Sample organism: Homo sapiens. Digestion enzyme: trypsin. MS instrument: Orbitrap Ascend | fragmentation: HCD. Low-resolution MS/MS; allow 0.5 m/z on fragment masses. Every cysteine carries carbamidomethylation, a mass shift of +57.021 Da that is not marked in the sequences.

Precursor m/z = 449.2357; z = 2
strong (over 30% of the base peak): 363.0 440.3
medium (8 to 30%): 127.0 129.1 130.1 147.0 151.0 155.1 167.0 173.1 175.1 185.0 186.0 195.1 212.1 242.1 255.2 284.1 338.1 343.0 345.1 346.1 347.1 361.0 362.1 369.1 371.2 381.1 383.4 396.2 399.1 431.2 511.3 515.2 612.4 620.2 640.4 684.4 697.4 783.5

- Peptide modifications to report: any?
  Yes. To be listed: a heavy SILAC label on R7.

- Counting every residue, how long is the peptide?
  A total of 7 residues.

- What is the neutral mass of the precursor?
  First m/z − 1.00728, then × 2: 896.457 Da.

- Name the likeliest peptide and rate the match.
  #1 QEEQVVR(+10.01): 0.99

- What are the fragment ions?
  - 185.0: y1
- 284.1: y2
- 383.4: y3
- 511.3: y4
- 640.4: y5
- 515.2: b4
- 369.1: b3-H2O
- 440.3: prec-H2O++

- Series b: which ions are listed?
  b4.

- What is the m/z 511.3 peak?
  m/z 511.3 = y4; the last 4 residues (QVVR), charge 1+.